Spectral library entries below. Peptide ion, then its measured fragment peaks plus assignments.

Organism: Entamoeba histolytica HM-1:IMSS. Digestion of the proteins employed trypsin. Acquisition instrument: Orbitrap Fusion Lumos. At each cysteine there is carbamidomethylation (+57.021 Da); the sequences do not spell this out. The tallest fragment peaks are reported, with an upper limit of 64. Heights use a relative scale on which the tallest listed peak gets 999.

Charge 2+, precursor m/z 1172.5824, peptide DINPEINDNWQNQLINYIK
195.077	145
199.108	212 internal-PE-CO
200.140	107 internal-IN-CO
201.124	667 a2
212.103	385 internal-NP
227.103	786 internal-PE
228.135	175 internal-IN
229.118	519 b2
244.213	82
260.197	318 y2
294.148	82
340.186	400 internal-PEI
341.145	327 internal-NPE
343.161	749 b3
391.198	132 internal-INY
423.260	319 y3
437.205	89
440.216	125 b4
453.212	87
454.230	320 internal-INPE
465.197	112
504.283	116 internal-LINY
520.278	101 y4-NH3
537.303	999 y4
551.241	90 b5-H2O
552.231	225 b5-NH3
569.256	614 b5
602.281	100
650.387	504 y5
657.515	87
666.271	106
683.298	125 internal-PEINDN
763.471	374 y6
880.439	93
882.376	85
891.528	185 y7
980.401	135
984.482	239
988.546	145 y8-NH3
992.995	250 y16-NH3^2
997.432	122
1001.504	252 y16^2
1003.469	86
1005.580	433 y8
1109.493	115
1116.613	169 y9-NH3
1133.631	399 y9
1222.512	99
1226.488	89
1319.724	345
1352.607	98
1355.165	101
1433.748	327 y11
1465.708	175
1548.778	159 y12
1549.783	269 y12 iso1
1562.720	127
1645.807	291 y13-NH3
1646.788	164
1662.827	982 y13
1775.905	296 y14
1904.920	101
2001.991	142 y16
2224.760	93
Estimated confidence: 99%